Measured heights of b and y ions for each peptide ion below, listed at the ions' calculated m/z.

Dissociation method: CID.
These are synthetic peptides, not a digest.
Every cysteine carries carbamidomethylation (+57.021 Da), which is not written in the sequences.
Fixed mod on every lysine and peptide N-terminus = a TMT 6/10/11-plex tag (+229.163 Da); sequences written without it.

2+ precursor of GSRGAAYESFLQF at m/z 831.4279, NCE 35
294.145	1	y2
446.746	2	b7++
511.267	11	b8++
530.325	1	b3
554.783	9	b9++
628.317	24	b10++
641.329	1	y5
658.383	1	b5
684.859	38	b11++
688.336	2	y12++
729.421	2	b6
748.888	100	b12++
892.484	3	b7
1004.472	1	y8
1021.526	6	b8
1075.510	1	y9
1108.558	3	b9
1255.627	8	b10
1368.711	15	b11

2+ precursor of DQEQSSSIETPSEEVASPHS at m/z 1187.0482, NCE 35
340.162	6	y3
345.197	11	b1
427.194	4	y4
473.256	4	b2
498.231	7	y5
597.299	7	y6
602.298	9	b3
726.342	6	y7
730.357	15	b4
778.857	1	y15++
817.389	13	b5
822.373	1	y16++
855.384	8	y8
886.403	5	y17++
904.421	13	b6
942.416	9	y9
950.924	14	y18++
991.453	20	b7
1014.953	2	y19++
1039.469	56	y10
1104.537	33	b8
1134.527	100	b19++
1140.517	34	y11
1233.580	67	b9
1269.559	15	y12
1334.627	83	b10
1382.643	7	y13
1431.680	1	b11
1469.675	6	y14
1518.712	4	b12
1556.708	5	y15
1643.740	6	y16
1647.755	11	b13
1771.798	2	y17
1776.797	13	b14
1875.866	20	b15
1900.841	2	y18
1946.903	29	b16

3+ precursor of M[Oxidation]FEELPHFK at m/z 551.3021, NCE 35
330.705	59	y3++
376.276	30	y1
377.206	6	b1
379.232	100	y4++
435.774	46	y5++
500.295	20	y6++
523.344	71	y2
524.274	31	b2
565.281	23	b7++
638.350	9	y8++
638.815	10	b8++
653.317	11	b3
660.403	18	y3
757.456	14	y4
782.359	41	b4
895.443	48	b5

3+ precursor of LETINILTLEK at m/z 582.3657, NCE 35
309.705	5	y3++
343.254	2	b1
360.229	7	y4++
376.276	50	y1
416.771	5	y5++
473.313	3	y6++
505.318	100	y2
530.334	2	y7++
618.402	19	y3
686.429	12	b4
701.921	3	y10++
719.450	17	y4
800.472	12	b5
832.534	3	y5
913.556	9	b6
1026.640	7	b7

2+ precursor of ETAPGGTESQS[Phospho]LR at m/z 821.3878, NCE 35
288.203	8	y2
359.213	9	b1
450.695	1	y7++
455.201	4	y3
460.260	9	b2
479.206	1	y8++
507.716	3	y9++
531.298	20	b3
556.243	1	y10++
583.260	4	y4
591.761	3	y11++
628.350	4	b4
642.285	9	y12++
670.292	13	y5
685.372	10	b5
742.393	16	b6
799.335	100	y6
843.441	3	b7
900.382	4	y7
957.404	2	y8
972.484	12	b8
1014.425	7	y9
1059.516	3	b9
1111.478	14	y10
1182.515	3	y11
1187.574	5	b10
1283.563	3	y12
1354.573	2	b11
1467.657	7	b12

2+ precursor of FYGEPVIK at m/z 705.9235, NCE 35
343.244	1	y4++
376.276	34	y1
377.239	30	b1
489.360	16	y2
517.808	1	y7++
540.302	20	b2
588.428	4	y3
597.323	14	b3
685.481	100	y4
726.366	79	b4
814.524	8	y5
823.419	5	b5
871.545	34	y6
922.487	19	b6
1034.608	43	y7
1035.571	28	b7

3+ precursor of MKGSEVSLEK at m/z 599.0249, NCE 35
188.642	1	y1++
359.738	6	b2++
361.211	4	b1
376.276	26	y1
388.249	3	b3++
431.765	12	b4++
496.286	100	b5++
505.318	32	y2
545.820	57	b6++
589.336	41	b7++
618.402	20	y3
645.878	21	b8++
705.434	49	y4
710.400	35	b9++
718.469	18	b2
804.503	29	y5
862.522	1	b4
933.545	5	y6
991.565	5	b5
1020.577	2	y7
1077.599	5	y8
1090.633	4	b6
1177.665	2	b7
1290.749	2	b8
1419.792	2	b9

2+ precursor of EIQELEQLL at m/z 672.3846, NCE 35
245.186	17	y2
359.213	33	b1
373.245	17	y3
472.297	42	b2
502.287	17	y4
600.355	17	b3
615.371	100	y5
729.398	17	b4
842.482	58	b5
971.525	42	b6
1099.583	67	b7

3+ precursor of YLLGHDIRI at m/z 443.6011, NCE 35
132.102	2	y1
288.203	33	y2
327.190	79	y5++
355.701	41	y6++
393.234	56	b1
401.287	96	y3
407.245	32	b5++
412.243	9	y7++
464.758	89	b6++
506.318	76	b2
516.314	91	y4
521.300	3	b7++
599.351	5	b8++
619.402	40	b3
653.373	13	y5
676.423	100	b4
710.394	29	y6
823.478	2	y7

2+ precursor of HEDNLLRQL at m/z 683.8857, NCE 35
260.160	1	y2
363.174	5	b4++
367.229	13	b1
416.262	6	y3
419.716	10	b5++
476.258	2	b6++
496.272	20	b2
529.346	6	y4
554.309	43	b7++
611.299	100	b3
618.338	82	b8++
642.430	6	y5
725.342	7	b4
756.473	94	y6
838.426	10	b5
871.500	21	y7
951.510	16	b6
1000.542	20	y8
1107.611	2	b7

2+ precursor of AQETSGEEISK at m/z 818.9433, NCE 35
301.207	34	b1
376.276	42	y1
417.742	1	y5++
429.266	45	b2
446.253	1	y6++
463.308	81	y2
489.769	1	y7++
540.293	1	y8++
558.308	84	b3
576.392	87	y3
604.814	1	y9++
659.356	53	b4
668.843	1	y10++
705.434	64	y4
746.388	40	b5
803.410	27	b6
834.477	14	y5
891.498	52	y6
932.452	64	b7
978.531	69	y7
1061.495	100	b8
1079.578	96	y8
1174.579	64	b9
1208.621	47	y9
1261.611	28	b10
1336.679	30	y10

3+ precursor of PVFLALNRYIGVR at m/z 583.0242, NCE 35
175.119	15	y1
274.187	2	y2
327.223	1	b1
331.209	12	y3
382.232	3	y6++
426.291	15	b2
439.254	9	y7++
444.293	16	y4
495.796	9	y8++
531.314	8	y9++
570.858	26	b8++
573.360	88	b3
587.856	2	y10++
607.356	30	y5
652.390	25	b9++
661.391	10	y11++
686.444	34	b4
708.932	34	b10++
710.925	14	y12++
737.443	100	b11++
757.481	35	b5
763.457	2	y6
786.977	63	b12++
870.565	11	b6
877.500	2	y7
984.608	4	b7
990.584	3	y8
1321.774	4	y11
1416.856	1	b10
1473.878	1	b11